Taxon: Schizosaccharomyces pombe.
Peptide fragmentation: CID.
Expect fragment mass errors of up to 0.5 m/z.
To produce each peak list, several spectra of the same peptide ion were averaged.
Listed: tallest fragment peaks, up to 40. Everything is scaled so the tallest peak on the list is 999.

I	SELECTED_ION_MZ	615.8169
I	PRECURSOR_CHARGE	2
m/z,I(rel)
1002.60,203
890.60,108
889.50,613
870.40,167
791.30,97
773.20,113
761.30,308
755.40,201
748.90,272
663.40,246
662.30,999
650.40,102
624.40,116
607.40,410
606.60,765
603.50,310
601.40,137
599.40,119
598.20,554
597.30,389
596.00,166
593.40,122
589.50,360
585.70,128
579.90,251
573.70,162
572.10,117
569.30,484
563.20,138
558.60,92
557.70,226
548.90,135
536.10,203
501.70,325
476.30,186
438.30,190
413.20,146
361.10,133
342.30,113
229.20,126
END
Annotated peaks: 361.10 -> y2, 476.30 -> y3, 662.30 -> y4, 761.30 -> y5, 889.50 -> y6, 1002.60 -> y7, 501.70 -> y7++, 229.20 -> b2, 342.30 -> b3, 569.30 -> b5, 755.40 -> b6, 870.40 -> b7, 606.60 -> precursor-H2O++, 663.40 -> y4 isotope, 890.60 -> y6 isotope
Candidate: DIIQVWDWR
Confidence: almost certain, 99%
Mods: none; Matched intensity: 50%; Cleavages seen: 6 of 8; Source protein: Target of rapamycin complex 1 subunit mip1 (mip1, P87141); Protein positions: 1012-1020; Stretches of unproven order: D1-I2, W8-R9